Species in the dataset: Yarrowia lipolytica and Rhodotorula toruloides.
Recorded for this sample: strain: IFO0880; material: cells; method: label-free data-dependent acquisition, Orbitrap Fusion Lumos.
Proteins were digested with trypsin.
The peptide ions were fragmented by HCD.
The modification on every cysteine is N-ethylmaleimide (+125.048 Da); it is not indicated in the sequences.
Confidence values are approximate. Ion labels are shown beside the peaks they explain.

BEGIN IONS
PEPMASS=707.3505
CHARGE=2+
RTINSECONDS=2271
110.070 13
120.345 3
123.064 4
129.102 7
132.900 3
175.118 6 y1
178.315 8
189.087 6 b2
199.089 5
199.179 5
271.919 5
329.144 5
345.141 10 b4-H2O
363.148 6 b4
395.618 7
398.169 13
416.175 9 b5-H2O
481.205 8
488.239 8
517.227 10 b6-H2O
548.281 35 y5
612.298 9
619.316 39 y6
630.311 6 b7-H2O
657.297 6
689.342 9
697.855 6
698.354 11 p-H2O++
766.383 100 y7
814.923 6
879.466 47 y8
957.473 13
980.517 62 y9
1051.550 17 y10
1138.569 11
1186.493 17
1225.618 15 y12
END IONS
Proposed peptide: TSSSATIFAGSTQR (high)
Chemical formula: C58H96N18O23; Precursor error: -2.2 ppm; Matched intensity: 69%